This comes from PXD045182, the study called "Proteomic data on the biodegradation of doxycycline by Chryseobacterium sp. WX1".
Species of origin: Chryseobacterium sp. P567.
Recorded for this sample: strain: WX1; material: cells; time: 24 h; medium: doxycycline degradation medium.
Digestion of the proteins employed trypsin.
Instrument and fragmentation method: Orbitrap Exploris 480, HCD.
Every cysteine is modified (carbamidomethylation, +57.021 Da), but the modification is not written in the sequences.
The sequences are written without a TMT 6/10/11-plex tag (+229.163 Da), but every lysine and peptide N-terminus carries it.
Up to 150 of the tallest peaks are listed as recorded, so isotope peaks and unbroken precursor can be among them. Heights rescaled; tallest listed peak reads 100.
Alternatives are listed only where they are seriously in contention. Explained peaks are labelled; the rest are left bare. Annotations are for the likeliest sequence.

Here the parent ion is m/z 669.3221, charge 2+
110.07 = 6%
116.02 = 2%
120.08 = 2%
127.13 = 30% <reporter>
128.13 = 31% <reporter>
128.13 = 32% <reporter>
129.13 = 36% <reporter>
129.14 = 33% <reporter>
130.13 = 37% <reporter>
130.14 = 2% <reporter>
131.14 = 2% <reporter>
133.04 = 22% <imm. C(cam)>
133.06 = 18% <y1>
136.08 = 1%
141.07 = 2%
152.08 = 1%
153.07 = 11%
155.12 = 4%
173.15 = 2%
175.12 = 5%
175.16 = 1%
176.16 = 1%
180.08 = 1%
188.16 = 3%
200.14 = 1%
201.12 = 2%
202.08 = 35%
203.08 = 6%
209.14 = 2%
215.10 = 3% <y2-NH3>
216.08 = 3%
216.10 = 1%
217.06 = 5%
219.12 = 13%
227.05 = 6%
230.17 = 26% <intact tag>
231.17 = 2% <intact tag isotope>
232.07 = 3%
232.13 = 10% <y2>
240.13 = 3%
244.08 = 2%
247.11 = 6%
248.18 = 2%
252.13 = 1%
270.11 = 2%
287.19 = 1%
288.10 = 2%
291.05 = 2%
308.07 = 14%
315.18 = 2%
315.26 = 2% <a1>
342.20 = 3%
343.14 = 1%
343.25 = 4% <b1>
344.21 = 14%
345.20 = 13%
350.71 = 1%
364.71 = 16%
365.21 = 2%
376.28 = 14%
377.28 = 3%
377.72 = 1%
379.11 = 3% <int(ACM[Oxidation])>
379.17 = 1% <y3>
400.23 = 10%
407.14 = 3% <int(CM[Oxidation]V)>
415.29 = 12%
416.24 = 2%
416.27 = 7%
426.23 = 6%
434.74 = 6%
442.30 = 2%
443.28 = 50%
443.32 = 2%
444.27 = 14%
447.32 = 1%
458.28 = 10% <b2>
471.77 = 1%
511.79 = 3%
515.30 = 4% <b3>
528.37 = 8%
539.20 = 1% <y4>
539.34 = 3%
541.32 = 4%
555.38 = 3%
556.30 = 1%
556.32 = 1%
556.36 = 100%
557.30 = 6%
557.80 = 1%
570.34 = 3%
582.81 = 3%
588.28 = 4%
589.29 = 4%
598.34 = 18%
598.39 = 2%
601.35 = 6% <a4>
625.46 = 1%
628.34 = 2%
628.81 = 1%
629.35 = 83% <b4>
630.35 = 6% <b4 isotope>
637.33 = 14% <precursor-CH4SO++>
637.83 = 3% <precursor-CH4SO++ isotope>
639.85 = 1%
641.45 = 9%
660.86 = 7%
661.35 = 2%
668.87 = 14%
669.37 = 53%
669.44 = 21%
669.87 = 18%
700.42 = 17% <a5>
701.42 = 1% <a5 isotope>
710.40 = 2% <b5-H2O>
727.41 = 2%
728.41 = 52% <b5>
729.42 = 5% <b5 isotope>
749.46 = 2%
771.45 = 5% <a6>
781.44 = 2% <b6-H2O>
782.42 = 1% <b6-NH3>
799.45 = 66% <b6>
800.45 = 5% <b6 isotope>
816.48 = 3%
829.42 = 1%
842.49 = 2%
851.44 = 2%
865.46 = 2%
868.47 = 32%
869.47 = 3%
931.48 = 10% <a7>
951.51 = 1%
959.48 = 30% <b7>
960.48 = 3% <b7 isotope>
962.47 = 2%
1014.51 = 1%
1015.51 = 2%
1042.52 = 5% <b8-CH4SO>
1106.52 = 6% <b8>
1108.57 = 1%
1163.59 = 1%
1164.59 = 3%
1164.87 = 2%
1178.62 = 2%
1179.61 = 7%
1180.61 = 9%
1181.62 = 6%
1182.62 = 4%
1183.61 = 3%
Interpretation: LDGNVACM[Oxidation]VN [secure, 99%]
Mods: oxidation on M8 | Chemical formula: C51[13C]4H93N14[15N]O19S2 | Calculated monoisotopic mass: 1336.6318 Da | Precursor mass error: -1.6 ppm | Explained intensity: 47% | Cleavages seen: 9 of 9 | Observed mass: 1336.630 Da | Termini: one end was not made by the enzyme